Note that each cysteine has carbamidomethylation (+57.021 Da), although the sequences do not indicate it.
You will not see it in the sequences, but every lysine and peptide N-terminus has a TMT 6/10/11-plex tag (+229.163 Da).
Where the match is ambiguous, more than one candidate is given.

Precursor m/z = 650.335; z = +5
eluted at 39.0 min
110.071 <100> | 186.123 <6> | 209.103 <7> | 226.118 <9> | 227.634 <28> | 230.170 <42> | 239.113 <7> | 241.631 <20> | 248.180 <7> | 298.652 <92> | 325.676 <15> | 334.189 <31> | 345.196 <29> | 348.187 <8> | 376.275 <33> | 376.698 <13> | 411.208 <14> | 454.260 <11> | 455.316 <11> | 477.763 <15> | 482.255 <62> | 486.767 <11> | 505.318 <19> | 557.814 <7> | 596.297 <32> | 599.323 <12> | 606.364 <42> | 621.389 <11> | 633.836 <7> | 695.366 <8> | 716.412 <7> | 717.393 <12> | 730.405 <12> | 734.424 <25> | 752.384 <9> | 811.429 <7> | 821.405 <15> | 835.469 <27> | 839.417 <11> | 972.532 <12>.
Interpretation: DHNVGSPPKS(ph)PTHASPQHTQTEK
Confidence in the match: low, 40%
Other possibilities: DHNVGS(ph)PPKSPTHASPQHTQTEK [very low, 30%]; DHNVGSPPKSPTHAS(ph)PQHTQTEK [very low, 25%]
The doubt is over which residue is modified.
From protein: Bridge-like lipid transfer protein family member 3B (BLTP3B, A0JNW5)
Protein positions: 409-431
Precursor neutral mass: 3246.639 Da
Fragment ions for the leading candidate: 110.071 (imm(H)), 209.103 (HA internal), 226.118 (PQ internal), 230.170 (tag ion), 239.113 (TH internal), 241.631 (b2^2), 298.652 (b3^2), 345.196 (b1), 348.187 (b4^2), 376.275 (y1), 376.698 (b5^2), 411.208 (b6-18^2), 454.260 (a2), 455.316 (PK internal), 477.763 (y6-18^2), 482.255 (b2), 486.767 (y6^2), 505.318 (y2), 596.297 (b3), 599.323 (y8^2), 606.364 (y3), 633.836 (y9-18^2), 695.366 (b4), 716.412 (y4-18), 717.393 (y4-17), 730.405 (b10-98^2), 734.424 (y4), 752.384 (b5), 811.429 (a6), 821.405 (b6-18), 835.469 (y5), 839.417 (b6), 972.532 (y6)

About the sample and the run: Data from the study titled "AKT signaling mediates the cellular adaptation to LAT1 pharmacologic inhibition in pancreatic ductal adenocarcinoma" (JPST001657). The sample was prepared from Homo sapiens. The peptides come from proteins digested with trypsin. Which instrument? Q Exactive.